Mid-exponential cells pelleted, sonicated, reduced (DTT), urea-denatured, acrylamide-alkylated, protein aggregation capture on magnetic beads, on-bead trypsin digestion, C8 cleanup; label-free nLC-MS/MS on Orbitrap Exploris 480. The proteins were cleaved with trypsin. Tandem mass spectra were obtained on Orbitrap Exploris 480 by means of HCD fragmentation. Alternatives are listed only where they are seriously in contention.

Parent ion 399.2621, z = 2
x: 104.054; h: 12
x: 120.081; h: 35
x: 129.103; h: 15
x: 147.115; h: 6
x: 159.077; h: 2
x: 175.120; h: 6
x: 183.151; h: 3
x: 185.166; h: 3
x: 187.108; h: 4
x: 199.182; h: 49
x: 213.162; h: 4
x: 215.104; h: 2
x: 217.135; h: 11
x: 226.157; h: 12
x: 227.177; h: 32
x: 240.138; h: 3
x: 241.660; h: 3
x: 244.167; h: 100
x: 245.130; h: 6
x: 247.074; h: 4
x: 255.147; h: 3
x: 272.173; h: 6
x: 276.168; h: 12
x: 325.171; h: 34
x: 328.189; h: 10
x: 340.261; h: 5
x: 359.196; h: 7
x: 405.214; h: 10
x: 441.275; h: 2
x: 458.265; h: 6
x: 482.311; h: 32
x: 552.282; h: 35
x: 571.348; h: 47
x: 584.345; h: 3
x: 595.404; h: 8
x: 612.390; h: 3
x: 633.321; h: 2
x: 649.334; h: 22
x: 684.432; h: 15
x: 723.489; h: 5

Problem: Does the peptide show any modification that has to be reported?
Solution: None.

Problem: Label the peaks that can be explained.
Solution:
147.115  y1 +K
244.167  y2 +P
359.196  y3 +D
458.265  y4 +V
571.348  y5 +L
684.432  y6 +L
227.177  b2 +LL
340.261  b3 +L
129.103  y1-H2O
226.157  y2-H2O
199.182  a2
185.166  internal LV-CO
187.108  internal VD-CO
213.162  internal LV
215.104  internal VD
328.189  internal LVD
441.275  internal LLVD

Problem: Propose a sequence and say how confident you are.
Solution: LLLVDPK (prob. 99%)

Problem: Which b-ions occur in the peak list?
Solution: b2 and b3.